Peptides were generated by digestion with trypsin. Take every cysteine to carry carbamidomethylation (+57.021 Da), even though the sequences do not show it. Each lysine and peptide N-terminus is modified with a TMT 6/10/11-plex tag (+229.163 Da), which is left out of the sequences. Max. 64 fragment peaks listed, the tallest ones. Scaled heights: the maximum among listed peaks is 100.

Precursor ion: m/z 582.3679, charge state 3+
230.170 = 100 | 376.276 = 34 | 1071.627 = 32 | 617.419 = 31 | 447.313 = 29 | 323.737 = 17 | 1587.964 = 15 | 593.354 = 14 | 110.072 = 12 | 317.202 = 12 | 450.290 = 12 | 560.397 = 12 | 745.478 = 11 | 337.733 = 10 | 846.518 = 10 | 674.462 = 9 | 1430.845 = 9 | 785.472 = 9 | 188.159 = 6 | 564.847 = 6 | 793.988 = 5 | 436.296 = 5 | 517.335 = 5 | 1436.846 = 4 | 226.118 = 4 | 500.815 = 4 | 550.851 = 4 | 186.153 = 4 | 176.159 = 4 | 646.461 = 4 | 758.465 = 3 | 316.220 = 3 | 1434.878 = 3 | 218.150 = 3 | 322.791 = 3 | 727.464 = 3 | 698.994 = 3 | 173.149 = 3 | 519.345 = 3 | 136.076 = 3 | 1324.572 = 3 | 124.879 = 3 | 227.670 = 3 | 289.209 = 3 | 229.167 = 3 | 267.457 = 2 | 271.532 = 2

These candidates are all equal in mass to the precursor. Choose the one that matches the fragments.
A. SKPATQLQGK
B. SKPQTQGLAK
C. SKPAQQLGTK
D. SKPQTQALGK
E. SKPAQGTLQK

Candidate B.

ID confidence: 99%
Peaks accounted for: 230.170 is cleaved tag; 376.276 is y(1); 1071.627 is y(8); 617.419 is y(4); 447.313 is y(2); 593.354 is b(7)(2+); 317.202 is b(1); 450.290 is b(4)(2+); 560.397 is y(3); 745.478 is y(5); 337.733 is b(2)(2+); 846.518 is y(6); 674.462 is b(2); 564.847 is b(6)(2+); 226.118 is internal PQ; 500.815 is b(5)(2+); 646.461 is a(2); 289.209 is a(1)